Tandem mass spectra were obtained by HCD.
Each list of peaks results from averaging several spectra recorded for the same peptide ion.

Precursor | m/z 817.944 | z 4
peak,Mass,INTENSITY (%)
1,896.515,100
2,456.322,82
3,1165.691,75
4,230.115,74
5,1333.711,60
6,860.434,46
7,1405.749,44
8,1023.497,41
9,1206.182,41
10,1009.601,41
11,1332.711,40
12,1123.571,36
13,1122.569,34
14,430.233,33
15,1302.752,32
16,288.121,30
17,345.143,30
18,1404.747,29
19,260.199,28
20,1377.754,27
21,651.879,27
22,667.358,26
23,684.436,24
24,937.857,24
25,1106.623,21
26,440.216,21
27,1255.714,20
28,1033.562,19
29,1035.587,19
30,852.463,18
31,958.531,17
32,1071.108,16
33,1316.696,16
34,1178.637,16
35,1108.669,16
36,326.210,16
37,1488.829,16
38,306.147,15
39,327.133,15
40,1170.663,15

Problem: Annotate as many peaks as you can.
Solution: 260.199 is y2 | 456.322 is y4 | 684.436 is y6 | 896.515 is y8 | 1009.601 is y9 | 1108.669 is y10 | 1165.691 is y11 | 1302.752 is y12 | 651.879 is y12(2+) | 1488.829 is y13 | 1035.587 is y18(2+) | 1071.108 is y19(2+) | 1106.623 is y20(2+) | 1170.663 is y21(2+) | 1206.182 is y22(2+) | 1255.714 is y23(2+) | 937.857 is y26(3+) | 288.121 is b3 | 345.143 is b4 | 327.133 is b4-H2O | 440.216 is b5-H2O | 1333.711 is b26-H2O(2+)

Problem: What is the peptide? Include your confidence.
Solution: TADGLGMLVAQAAHAFLLWHGVLPDVEPVIK, very high

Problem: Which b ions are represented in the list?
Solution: b3 and b4.